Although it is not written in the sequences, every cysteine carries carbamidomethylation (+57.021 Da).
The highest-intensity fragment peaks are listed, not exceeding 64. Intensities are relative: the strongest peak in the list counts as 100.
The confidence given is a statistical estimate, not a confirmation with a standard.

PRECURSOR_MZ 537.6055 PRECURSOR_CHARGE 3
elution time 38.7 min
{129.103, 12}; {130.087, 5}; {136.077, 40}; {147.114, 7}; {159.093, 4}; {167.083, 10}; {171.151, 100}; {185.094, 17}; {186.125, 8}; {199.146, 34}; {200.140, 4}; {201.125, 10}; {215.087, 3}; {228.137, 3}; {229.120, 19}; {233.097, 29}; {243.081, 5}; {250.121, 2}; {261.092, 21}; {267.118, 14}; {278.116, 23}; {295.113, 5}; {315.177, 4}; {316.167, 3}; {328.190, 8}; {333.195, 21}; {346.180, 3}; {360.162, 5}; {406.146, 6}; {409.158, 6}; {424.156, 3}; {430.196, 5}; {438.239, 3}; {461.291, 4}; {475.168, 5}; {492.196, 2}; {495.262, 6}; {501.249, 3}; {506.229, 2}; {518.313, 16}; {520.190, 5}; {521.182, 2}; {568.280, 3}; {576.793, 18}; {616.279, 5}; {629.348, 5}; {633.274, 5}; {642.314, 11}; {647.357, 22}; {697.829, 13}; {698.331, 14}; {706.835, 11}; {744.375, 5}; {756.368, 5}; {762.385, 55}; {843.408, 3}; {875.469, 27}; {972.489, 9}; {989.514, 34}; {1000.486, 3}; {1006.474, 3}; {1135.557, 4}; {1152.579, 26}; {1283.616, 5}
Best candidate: VVEMYNIDEGKWK, very high, 99%
Calculated monoisotopic mass: 1609.7810 Da
Precursor error: +8.5 ppm
Bond coverage: 12 of 12
Species: Homo sapiens
Order taken from the database: none
Assigned peaks:
{129.103, 12} y1-18; {130.087, 5} y1-17; {136.077, 40} imm. Y; {147.114, 7} y1; {159.093, 4} imm. W; {167.083, 10} none; {171.151, 100} a2; {185.094, 17} none; {186.125, 8} int(GK); {199.146, 34} b2; {200.140, 4} int(NI-28); {201.125, 10} int(VE-28); {215.087, 3} none; {228.137, 3} int(NI); {229.120, 19} int(VE); {233.097, 29} int(EM-28); {243.081, 5} int(EM-18); {250.121, 2} int(YN-28); {261.092, 21} int(EM); {267.118, 14} int(MY-28); {278.116, 23} int(YN); {295.113, 5} int(MY); {315.177, 4} y5-18^2; {316.167, 3} y2-17; {328.190, 8} b3; {333.195, 21} y2; {346.180, 3} none; {360.162, 5} int(VEM); {406.146, 6} int(EMY-18); {409.158, 6} int(MYN); {424.156, 3} int(EMY); {430.196, 5} int(DEGK); {438.239, 3} y7^2; {461.291, 4} y3; {475.168, 5} none; {492.196, 2} none; {495.262, 6} y8^2; {501.249, 3} int(EGKW); {506.229, 2} int(YNID); {518.313, 16} y4; {520.190, 5} none; {521.182, 2} none; {568.280, 3} y9-17^2; {576.793, 18} y9^2; {616.279, 5} none; {629.348, 5} y5-18; {633.274, 5} none; {642.314, 11} y10^2; {647.357, 22} y5; {697.829, 13} y11-18^2; {698.331, 14} y11-18^2 isotope; {706.835, 11} y11^2; {744.375, 5} y6-18; {756.368, 5} y12^2; {762.385, 55} y6; {843.408, 3} none; {875.469, 27} y7; {972.489, 9} y8-17; {989.514, 34} y8; {1000.486, 3} none; {1006.474, 3} none; {1135.557, 4} y9-17; {1152.579, 26} y9; {1283.616, 5} y10

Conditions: The sample analysed here came from Homo sapiens. Proteins were subjected to digestion with trypsin. The fragments were produced by HCD.